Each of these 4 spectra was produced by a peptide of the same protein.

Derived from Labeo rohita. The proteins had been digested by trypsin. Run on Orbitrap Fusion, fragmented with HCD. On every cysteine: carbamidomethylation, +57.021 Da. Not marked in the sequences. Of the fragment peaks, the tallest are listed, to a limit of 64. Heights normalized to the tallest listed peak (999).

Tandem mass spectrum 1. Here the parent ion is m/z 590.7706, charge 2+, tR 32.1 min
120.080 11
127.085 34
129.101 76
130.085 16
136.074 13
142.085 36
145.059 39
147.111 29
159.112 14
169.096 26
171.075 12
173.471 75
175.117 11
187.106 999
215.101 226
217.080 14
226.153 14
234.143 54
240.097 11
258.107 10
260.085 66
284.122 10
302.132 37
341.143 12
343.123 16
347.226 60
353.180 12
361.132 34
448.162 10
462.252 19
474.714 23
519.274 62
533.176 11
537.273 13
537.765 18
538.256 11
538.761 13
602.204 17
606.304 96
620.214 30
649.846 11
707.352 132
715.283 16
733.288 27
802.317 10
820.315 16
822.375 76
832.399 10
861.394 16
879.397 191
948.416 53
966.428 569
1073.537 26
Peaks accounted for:
147.11,y1 +K
234.14,y2 +S
347.23,y3 +L
462.25,y4 +D
519.27,y5 +G
606.30,y6 +S
707.35,y7 +T
822.38,y8 +D
879.40,y9 +G
966.43,y10 +S
215.10,b2 +DV
302.13,b3 +S
129.10,y1-H2O
130.09,y1-NH3
861.39,y9-H2O
948.42,y10-H2O
474.71,y10-H2O^2
284.12,b3-H2O
341.14,b4-H2O
187.11,a2
145.06,internal SG
217.08,internal DT
260.09,internal SGD
361.13,internal SGDT
Proposed peptides:
1. DVSGDTSGDLSK	99%

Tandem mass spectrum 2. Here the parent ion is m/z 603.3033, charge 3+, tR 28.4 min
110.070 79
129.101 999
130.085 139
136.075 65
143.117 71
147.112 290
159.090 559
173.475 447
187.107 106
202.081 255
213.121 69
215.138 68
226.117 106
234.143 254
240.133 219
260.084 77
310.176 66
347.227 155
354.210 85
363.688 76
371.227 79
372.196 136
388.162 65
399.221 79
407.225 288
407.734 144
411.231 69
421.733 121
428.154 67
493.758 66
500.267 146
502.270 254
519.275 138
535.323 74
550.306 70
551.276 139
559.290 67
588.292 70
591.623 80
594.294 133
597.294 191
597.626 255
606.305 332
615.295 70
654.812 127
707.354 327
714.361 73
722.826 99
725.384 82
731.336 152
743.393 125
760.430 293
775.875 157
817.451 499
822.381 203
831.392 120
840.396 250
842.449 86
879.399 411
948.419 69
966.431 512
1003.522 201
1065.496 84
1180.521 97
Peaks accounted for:
147.11,y1 +K
234.14,y2 +S
347.23,y3 +L
519.28,y5 +GD
606.31,y6 +S
707.35,y7 +T
822.38,y8 +D
879.40,y9 +G
966.43,y10 +S
1065.50,y11 +V
1180.52,y12 +D
654.81,y13^2 +K
775.88,y15^2 +LE
840.40,y16^2 +E
371.23,b3 +KEL
500.27,b4 +E
743.39,b6 +KD
372.20,b6^2
842.45,b7 +V
421.73,b7^2
493.76,b9^2 +SG
551.28,b10^2 +D
731.34,b14^2
831.39,b16^2 +LS
129.10,y1-H2O
130.09,y1-NH3
588.29,y6-H2O
948.42,y10-H2O
240.13,b2-H2O
725.38,b6-H2O
363.69,b6-NH3^2
722.83,b14-NH3^2
597.29,p-H2O^3
597.63,p-NH3^3
187.11,internal VS
260.08,internal SGD
Proposed peptides:
1. KELEKDVSGDTSGDLSK	99%

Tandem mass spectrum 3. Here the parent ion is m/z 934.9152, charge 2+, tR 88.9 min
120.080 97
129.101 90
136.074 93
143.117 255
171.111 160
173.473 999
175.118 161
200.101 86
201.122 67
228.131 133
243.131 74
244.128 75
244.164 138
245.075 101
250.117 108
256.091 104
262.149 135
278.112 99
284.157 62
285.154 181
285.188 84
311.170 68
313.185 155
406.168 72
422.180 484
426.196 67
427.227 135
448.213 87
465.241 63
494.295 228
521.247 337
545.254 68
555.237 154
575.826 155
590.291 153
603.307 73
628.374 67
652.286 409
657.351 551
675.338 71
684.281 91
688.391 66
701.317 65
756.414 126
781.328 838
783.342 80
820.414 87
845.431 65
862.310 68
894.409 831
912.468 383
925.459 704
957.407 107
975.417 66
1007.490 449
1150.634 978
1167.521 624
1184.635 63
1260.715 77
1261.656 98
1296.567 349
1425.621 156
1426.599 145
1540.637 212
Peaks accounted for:
175.12,y1 +R
262.15,y2 +S
422.18,y3 +C
521.25,y4 +V
652.29,y5 +M
781.33,y6 +E
894.41,y7 +I
1007.49,y8 +L
1167.52,y9 +C
1296.57,y10 +E
1425.62,y11 +E
1540.64,y12 +D
171.11,b2 +GL
228.13,b3 +G
862.31,b8
311.17,b4-H2O
426.20,b5-H2O
555.24,b6-H2O
684.28,b7-H2O
143.12,a2
243.13,internal IE
245.08,internal DE
Proposed peptides:
1. GLGTDEECLIEMVCSR	99%

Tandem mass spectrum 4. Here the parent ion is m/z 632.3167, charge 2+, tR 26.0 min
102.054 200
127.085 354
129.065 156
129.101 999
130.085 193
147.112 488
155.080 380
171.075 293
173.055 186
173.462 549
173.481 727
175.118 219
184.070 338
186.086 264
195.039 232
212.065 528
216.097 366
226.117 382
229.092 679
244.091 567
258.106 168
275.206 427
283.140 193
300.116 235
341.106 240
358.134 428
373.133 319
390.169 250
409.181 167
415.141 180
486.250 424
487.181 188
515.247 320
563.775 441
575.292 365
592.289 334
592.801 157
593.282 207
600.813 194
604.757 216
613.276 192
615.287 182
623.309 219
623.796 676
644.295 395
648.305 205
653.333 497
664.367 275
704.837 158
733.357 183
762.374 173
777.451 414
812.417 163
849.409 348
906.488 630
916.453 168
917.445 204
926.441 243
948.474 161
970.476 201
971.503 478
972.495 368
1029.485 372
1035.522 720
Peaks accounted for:
147.11,y1 +K
275.21,y2 +K
664.37,y5 +M[Oxidation]EI
777.45,y6 +L
906.49,y7 +E
1035.52,y8 +E
575.29,y9^2 +N
229.09,b2 +NN
358.13,b3 +E
487.18,b4 +E
129.10,y1-H2O
130.09,y1-NH3
212.07,b2-NH3
341.11,b3-NH3
623.31,p-H2O^2
623.80,p-NH3^2
373.13,internal NEE
390.17,internal ELM[Oxidation]
102.05,imm E
Proposed peptides:
1. NNEELM[Oxidation]EIKK	99%

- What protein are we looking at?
  Annexin (ROHU_034122, A0A498L6W7).

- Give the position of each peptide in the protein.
  GLGTDEECLIEMVCSR (119-134), NNEELMEIKK (135-144), KELEKDVSGDTSGDLSK (152-168), DVSGDTSGDLSK (157-168).

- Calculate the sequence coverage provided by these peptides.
  Coverage by residue: 43 of 338 (13%).